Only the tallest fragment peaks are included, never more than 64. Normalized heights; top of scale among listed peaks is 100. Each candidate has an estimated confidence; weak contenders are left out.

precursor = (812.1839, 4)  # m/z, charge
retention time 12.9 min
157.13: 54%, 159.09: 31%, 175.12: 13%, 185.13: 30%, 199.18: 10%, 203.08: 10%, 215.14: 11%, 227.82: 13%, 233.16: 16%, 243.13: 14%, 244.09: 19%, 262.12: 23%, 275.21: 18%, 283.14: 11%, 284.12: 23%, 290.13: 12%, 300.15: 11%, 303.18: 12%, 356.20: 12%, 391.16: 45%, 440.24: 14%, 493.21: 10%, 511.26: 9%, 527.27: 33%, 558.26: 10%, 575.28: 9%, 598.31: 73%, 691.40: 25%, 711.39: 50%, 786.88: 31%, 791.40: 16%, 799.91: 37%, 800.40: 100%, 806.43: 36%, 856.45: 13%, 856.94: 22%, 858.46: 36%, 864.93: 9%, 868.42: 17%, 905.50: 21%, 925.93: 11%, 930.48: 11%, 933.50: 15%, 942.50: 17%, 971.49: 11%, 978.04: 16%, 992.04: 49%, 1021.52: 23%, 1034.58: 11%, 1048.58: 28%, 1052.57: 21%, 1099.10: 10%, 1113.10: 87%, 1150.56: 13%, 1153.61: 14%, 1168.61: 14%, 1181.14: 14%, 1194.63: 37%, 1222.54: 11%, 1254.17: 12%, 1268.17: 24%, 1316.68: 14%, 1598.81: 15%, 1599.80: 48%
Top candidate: GEIIPRPITSNYREGLSVLEYFIASHGAR (90%)
Modified residues: none | Elemental formula: C146H229N41O43 | Calculated monoisotopic mass: 3244.6993 Da | Error: +2.2 ppm | Matched intensity: 38% | Cleavages seen: 12 of 28 | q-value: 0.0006 | Measured neutral mass: 3244.706 Da
Ions assigned:
b20^2	1113.10
y6	598.31
y7	711.39
b18^2	992.04
b21^2	1194.63
y8	858.46
y5	527.27
b19^2	1048.58
b22^2	1268.17
y9	1021.52
b17^2	942.50
b17-18^2	933.50
y4	440.24
y1	175.12
y10	1150.56
y3	303.18
y7^2	356.20
b3	300.15
y9^2	511.26

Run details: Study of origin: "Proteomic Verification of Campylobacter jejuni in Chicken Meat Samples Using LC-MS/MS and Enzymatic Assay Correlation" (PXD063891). Protease: trypsin. The measurements were made on Orbitrap Exploris 240.